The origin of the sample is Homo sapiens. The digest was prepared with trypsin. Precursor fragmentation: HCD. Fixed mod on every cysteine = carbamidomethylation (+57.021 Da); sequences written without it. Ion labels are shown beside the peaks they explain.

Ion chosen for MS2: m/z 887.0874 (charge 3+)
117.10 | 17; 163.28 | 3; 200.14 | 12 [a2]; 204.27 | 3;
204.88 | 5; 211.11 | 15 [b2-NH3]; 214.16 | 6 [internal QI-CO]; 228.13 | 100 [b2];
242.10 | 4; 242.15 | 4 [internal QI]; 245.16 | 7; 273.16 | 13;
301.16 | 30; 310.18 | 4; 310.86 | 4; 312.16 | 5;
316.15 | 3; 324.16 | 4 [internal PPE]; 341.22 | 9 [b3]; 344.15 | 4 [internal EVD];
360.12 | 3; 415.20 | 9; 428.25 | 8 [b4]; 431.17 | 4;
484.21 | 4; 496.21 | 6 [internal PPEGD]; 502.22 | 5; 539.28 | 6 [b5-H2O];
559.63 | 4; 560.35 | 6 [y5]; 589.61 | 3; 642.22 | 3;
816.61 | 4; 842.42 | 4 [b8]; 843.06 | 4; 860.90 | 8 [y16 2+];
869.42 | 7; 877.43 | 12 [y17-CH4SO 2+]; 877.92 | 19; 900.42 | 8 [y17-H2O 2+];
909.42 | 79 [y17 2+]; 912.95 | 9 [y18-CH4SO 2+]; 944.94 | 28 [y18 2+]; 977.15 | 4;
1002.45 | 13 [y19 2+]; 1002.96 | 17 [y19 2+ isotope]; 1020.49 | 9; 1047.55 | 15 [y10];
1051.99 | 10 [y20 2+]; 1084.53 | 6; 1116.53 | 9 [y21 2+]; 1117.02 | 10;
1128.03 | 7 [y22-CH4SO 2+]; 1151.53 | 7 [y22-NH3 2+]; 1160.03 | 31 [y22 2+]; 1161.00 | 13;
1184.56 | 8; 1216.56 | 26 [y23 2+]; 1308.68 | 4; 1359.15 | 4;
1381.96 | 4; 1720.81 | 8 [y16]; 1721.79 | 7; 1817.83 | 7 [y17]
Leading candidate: VQISEVDAPPEGDQM[Oxidation]PSSTDSRGLK (0.90)
Modified residues: oxidation on M15
Molecular formula: C109H179N31O44S
Calculated monoisotopic mass: 2658.2443 Da
Precursor mass error: -1.5 ppm
Intensity explained: 67%
Cleavages seen: 10 of 24
Taxon: Homo sapiens
Neutral mass: 2658.240 Da
Stretches of unproven order: V1-Q2, P10-M15, P16-D20, S21-K25